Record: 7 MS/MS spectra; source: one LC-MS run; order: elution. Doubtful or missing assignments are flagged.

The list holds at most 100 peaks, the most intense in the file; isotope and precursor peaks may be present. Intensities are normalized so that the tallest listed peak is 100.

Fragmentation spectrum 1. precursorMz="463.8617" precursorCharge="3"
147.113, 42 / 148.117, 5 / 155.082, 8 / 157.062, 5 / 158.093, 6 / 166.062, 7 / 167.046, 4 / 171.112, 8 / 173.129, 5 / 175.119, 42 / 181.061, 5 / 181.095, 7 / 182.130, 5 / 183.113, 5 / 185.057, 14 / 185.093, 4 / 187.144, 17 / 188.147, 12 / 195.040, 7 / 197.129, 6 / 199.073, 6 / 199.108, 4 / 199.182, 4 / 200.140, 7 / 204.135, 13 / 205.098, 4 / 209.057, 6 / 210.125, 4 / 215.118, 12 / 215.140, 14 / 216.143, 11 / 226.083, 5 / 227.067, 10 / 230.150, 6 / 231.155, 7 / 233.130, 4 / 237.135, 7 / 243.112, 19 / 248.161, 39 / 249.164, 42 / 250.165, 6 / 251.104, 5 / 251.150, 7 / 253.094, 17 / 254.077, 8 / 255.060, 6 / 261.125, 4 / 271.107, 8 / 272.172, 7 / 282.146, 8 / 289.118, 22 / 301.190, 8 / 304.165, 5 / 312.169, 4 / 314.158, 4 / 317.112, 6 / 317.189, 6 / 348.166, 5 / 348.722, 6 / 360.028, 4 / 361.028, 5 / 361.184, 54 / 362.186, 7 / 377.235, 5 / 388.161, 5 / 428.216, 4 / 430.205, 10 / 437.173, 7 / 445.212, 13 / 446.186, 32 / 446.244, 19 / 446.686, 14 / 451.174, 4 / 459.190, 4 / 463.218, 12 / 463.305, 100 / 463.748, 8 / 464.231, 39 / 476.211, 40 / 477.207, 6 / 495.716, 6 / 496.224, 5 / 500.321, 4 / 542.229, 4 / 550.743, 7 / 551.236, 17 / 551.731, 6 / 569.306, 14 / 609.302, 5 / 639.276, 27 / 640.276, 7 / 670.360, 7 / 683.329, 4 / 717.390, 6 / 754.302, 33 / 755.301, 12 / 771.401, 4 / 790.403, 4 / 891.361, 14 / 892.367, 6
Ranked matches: unknown

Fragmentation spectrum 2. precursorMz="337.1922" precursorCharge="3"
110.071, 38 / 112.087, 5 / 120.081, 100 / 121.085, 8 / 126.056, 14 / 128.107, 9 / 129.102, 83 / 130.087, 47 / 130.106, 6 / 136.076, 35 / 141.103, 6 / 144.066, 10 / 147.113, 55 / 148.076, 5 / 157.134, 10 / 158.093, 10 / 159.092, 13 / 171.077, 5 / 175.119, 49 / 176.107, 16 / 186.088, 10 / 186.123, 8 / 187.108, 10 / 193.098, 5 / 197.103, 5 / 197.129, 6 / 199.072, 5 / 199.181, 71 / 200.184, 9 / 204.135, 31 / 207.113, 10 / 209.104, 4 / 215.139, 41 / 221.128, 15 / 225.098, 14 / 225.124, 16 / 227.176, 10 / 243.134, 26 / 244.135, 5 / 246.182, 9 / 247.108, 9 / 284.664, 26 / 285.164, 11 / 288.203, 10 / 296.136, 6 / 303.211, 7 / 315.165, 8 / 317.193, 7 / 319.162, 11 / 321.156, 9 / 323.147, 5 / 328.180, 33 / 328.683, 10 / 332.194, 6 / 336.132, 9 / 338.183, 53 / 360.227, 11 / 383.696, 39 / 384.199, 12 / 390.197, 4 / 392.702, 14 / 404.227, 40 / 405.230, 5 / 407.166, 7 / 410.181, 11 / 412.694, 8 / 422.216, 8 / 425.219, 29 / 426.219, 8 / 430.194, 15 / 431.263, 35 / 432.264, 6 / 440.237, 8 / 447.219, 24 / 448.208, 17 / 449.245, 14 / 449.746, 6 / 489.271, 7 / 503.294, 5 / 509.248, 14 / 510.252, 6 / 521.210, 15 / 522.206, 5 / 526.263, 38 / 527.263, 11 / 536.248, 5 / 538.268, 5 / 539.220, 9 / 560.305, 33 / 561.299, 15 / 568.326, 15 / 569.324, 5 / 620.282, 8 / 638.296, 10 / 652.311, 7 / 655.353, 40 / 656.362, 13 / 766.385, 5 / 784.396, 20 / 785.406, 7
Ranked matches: none found

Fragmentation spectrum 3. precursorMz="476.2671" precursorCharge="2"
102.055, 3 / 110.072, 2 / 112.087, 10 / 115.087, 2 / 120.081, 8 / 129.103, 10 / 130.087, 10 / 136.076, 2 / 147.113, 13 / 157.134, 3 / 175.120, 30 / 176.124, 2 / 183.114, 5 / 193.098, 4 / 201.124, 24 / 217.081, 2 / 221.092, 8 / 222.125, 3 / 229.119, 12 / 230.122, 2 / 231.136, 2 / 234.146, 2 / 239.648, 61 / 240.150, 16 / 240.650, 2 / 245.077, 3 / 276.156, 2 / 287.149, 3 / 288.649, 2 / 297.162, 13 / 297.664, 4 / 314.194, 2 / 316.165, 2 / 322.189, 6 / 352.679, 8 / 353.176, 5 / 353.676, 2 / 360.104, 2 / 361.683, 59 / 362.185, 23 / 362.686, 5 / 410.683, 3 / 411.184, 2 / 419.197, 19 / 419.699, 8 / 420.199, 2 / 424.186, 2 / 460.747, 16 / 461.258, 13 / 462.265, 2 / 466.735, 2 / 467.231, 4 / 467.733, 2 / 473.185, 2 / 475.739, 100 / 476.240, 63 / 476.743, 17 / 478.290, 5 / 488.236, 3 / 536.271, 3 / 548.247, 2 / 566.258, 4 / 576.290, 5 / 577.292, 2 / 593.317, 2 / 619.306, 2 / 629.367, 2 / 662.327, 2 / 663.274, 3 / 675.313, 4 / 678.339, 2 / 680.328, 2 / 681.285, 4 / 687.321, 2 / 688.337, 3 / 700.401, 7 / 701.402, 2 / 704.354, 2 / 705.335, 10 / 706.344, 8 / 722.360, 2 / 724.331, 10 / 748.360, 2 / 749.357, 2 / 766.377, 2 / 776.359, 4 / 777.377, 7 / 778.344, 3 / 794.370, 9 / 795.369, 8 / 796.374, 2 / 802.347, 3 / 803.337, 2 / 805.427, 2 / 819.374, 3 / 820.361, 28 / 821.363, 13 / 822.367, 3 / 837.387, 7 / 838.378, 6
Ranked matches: no peptide assigned

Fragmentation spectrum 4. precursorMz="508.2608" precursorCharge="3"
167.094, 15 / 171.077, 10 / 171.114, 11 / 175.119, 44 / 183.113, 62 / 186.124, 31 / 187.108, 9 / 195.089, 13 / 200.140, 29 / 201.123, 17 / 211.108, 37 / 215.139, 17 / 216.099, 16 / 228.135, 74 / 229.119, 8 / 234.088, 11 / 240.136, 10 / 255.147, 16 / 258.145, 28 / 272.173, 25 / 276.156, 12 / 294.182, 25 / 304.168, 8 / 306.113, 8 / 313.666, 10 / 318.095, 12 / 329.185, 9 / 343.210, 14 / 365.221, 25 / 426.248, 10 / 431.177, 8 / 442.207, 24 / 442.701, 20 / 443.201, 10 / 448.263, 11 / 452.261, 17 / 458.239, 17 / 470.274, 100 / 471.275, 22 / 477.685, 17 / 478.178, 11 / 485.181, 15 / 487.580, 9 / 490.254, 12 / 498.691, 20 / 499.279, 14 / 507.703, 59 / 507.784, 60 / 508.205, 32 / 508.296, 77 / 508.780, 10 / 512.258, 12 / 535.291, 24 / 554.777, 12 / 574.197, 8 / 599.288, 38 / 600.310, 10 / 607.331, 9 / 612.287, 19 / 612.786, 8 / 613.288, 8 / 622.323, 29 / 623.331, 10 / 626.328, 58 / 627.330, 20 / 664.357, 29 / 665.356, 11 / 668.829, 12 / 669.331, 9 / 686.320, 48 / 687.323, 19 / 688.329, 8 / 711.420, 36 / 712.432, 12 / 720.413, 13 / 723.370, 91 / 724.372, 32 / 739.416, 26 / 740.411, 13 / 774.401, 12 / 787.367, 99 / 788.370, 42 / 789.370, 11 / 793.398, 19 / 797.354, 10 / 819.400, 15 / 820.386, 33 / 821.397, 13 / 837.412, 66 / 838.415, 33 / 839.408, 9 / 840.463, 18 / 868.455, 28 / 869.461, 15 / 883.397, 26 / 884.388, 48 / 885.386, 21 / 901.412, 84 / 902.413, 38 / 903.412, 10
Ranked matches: unidentified
Some peaks fit a peptide that may have been co-isolated: INTSSM(ox)AFK [z=2] - b(2) 228.14, y(2) 294.18, y(3) 365.22, y(4) 512.26, y(5) 599.29, y(6) 686.32, y(7) 787.37, y(8) 901.41

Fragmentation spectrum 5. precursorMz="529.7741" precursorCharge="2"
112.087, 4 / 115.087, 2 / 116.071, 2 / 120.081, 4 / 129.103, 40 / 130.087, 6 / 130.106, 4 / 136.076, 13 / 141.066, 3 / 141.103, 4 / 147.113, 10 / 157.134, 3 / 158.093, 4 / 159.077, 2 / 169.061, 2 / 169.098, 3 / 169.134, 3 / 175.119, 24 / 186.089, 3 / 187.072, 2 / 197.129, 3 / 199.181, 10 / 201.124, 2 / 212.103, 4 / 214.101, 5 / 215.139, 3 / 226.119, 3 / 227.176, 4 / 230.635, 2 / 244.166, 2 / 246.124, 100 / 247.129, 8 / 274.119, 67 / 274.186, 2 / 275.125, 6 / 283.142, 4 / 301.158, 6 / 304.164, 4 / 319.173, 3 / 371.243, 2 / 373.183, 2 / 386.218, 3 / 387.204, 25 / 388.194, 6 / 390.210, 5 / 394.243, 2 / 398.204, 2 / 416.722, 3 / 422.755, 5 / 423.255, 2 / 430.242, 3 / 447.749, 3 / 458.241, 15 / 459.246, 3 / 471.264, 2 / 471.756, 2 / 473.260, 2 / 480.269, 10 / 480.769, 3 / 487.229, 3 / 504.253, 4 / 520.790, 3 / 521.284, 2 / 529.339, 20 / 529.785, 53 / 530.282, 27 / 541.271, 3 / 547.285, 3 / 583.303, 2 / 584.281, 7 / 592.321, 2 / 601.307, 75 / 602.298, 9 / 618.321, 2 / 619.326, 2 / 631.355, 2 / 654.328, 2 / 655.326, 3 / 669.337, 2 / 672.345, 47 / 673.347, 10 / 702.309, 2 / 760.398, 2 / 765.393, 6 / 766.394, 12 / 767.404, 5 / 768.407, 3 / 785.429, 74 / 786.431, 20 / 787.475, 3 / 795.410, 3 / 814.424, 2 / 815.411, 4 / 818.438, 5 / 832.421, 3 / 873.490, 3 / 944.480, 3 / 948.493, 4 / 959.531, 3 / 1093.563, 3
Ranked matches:
- KSSGSHRGSR (confidence 70%)
Fragment annotation:
175.12  y(1)
319.17  y(3)
584.28  b(6)
158.09  y(1)-NH3
301.16  y(3)-H2O
458.24  y(4)-NH3
112.09  R-NH3 immonium
459.25  y(4)-NH3 isotope

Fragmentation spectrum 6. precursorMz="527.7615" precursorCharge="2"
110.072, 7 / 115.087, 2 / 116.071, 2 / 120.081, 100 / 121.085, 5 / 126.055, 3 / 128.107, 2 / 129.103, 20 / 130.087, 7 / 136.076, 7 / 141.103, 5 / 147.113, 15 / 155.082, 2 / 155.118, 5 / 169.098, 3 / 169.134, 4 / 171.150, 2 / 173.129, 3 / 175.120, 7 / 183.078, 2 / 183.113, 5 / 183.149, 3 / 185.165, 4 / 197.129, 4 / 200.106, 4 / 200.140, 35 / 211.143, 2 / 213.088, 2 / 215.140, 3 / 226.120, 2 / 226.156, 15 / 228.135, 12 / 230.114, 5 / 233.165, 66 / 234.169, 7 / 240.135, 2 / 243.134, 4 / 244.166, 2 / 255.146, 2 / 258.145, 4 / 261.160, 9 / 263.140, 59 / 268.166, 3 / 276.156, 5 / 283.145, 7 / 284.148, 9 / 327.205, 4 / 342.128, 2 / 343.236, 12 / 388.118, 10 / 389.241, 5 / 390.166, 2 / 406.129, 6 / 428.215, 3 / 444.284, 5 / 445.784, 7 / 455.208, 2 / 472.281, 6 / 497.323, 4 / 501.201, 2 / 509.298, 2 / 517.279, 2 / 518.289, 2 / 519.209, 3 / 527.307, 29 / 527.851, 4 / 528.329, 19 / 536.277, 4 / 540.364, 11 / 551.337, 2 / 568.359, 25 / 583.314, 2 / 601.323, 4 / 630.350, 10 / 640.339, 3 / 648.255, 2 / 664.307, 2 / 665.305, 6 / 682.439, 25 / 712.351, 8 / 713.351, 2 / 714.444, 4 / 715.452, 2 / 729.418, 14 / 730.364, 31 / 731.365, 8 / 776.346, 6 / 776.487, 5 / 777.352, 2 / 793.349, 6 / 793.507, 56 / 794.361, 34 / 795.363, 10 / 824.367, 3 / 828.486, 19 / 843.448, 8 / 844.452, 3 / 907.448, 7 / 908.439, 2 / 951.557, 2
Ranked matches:
- FIEEM(ox)LEK (confidence 95%)
Fragment annotation:
147.11  y(1)
276.16  y(2)
389.24  y(3)
536.28  y(4)
794.36  y(6)
907.45  y(7)
261.16  b(2)
129.10  y(1)-H2O
130.09  y(1)-NH3
258.15  y(2)-H2O
472.28  y(4)-CH4SO
601.32  y(5)-CH4SO
730.36  y(6)-CH4SO
776.35  y(6)-H2O
843.45  y(7)-CH4SO
233.17  a(2)
388.12  int EEM(ox)-H2O
406.13  int EEM(ox)
120.08  F immonium
121.09  F immonium isotope
234.17  a(2) isotope
731.37  y(6)-CH4SO isotope
777.35  y(6)-H2O isotope
795.36  y(6) isotope
844.45  y(7)-CH4SO isotope
Probable co-eluting peptide: NIVVGETPVK [z=2] - b(2) 228.14, b(3) 327.21, y(3) 343.24, y(4) 444.28, y(6) 630.35, y(7) 729.42, y(8) 828.49

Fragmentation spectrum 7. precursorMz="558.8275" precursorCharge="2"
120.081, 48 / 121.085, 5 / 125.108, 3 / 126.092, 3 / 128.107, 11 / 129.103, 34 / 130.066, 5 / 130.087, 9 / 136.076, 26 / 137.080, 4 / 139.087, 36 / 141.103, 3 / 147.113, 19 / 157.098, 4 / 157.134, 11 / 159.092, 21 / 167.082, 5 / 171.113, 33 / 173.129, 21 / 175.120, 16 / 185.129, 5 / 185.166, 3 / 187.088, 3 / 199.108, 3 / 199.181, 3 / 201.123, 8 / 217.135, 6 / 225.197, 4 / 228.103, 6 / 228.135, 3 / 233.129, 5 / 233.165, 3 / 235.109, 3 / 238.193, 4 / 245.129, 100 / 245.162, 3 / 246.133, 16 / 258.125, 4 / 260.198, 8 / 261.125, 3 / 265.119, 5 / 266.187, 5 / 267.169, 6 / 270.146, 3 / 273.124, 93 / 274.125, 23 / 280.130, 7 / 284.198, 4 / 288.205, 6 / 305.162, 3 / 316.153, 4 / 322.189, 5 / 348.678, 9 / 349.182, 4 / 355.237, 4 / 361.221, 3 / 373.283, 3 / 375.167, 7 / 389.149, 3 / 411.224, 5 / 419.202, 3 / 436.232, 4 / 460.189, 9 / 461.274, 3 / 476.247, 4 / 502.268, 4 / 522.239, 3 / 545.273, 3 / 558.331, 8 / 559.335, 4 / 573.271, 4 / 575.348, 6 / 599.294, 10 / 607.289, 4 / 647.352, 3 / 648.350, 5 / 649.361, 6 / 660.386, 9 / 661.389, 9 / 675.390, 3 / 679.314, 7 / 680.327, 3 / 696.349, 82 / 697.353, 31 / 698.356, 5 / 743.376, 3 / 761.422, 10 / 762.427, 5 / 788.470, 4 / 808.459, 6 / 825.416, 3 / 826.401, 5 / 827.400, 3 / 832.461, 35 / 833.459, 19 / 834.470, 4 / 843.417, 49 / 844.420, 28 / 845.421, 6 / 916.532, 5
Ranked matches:
- SIQLNLMGLK (confidence 45%)
Fragment annotation:
147.11  y(1)
260.20  y(2)
675.39  y(6)
788.47  y(7)
916.53  y(8)
201.12  b(2)
129.10  y(1)-H2O
130.09  y(1)-NH3
173.13  a(2)

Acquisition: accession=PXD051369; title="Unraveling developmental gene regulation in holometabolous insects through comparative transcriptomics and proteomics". Sample origin: Bombyx mori. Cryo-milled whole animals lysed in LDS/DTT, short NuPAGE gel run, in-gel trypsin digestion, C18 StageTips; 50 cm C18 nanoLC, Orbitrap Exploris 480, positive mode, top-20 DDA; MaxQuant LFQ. The sample: material: whole animal; time: pupa, day 3 post-pupation; stage: pupa. Proteolysis was carried out with trypsin. Instrument and fragmentation method: Orbitrap Exploris 480, HCD.